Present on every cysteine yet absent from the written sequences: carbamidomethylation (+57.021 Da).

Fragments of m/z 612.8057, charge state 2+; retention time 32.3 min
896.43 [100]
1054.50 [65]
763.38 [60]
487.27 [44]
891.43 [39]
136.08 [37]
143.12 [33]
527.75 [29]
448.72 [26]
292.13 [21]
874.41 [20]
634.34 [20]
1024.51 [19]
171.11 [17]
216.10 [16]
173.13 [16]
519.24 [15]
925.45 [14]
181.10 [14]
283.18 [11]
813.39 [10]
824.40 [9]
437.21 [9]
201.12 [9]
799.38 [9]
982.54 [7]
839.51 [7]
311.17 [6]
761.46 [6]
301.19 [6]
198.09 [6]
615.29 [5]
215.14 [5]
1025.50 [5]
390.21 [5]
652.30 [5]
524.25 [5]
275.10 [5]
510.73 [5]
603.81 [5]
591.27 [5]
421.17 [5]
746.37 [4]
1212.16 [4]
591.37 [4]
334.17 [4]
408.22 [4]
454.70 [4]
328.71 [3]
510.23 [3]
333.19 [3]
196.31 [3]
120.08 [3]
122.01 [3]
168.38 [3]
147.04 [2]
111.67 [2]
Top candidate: AVYQEFPGWK
Reliability: almost certain
Elemental formula: C60H81N13O15
Monoisotopic mass: 1223.5975 Da
Backbone bonds with an ion: 7 of 9
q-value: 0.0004
From protein: Adenylosuccinate synthetase (purA, A0A0D8FY96)
Organism: Ferrimicrobium acidiphilum
Neutral mass: 1223.597 Da
Residues the ladder does not order: A1-V2, W9-K10
Peak identities: 333.19 is y2, 390.21 is y3, 487.27 is y4, 634.34 is y5, 763.38 is y6, 891.43 is y7, 1054.50 is y8, 527.75 is y8++, 171.11 is b2, 334.17 is b3, 437.21 is y7-H2O++, 519.24 is y8-NH3++, 874.41 is b8-H2O, 143.12 is a2, 292.13 is int(YQ), 421.17 is int(YQE), 120.08 is immonium F, 136.08 is immonium Y

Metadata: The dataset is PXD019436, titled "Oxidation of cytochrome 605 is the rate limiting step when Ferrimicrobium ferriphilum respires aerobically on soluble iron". Taxonomy: Ferrimicrobium acidiphilum DSM 19497. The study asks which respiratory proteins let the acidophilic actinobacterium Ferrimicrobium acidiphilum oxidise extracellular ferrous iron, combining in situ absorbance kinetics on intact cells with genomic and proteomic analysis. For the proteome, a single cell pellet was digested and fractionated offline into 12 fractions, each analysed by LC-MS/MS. Sample details: strain: DSM 19497; material: cells. Proteins were digested with trypsin. Note that the data were acquired on Orbitrap Fusion with HCD fragmentation.